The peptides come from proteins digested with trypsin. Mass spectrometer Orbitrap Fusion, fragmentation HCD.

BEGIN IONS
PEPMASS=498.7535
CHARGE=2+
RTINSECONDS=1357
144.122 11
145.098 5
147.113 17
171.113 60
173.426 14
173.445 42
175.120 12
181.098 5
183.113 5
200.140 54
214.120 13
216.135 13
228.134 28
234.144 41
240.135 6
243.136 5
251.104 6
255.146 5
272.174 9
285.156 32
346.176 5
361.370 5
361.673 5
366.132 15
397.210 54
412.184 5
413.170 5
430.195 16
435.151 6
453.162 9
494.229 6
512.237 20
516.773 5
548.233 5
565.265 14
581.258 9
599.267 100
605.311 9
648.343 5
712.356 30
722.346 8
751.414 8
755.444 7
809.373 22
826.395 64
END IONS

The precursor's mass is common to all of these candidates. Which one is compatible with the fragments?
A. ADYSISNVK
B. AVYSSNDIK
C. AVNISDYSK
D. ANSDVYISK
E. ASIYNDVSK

Answer: C
For the b and y ions, the match counts are 1 for A, 3 for B, 9 for C, 2 for D and 2 for E.

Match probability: 0.99
Ion assignments: y1 147.113; y2 234.144; y3 397.210; y4 512.237; y5 599.267; y6 712.356; y7 826.395; b2 171.113; b3 285.156; y2-H2O 216.135; y4-H2O 494.229; y5-H2O 581.258; y7-NH3 809.373; int. NI-CO 200.140; int. VN 214.120; int. NI 228.134; int. YS 251.104; int. SDY 366.132; int. NISD 430.195; int. SDYS 453.162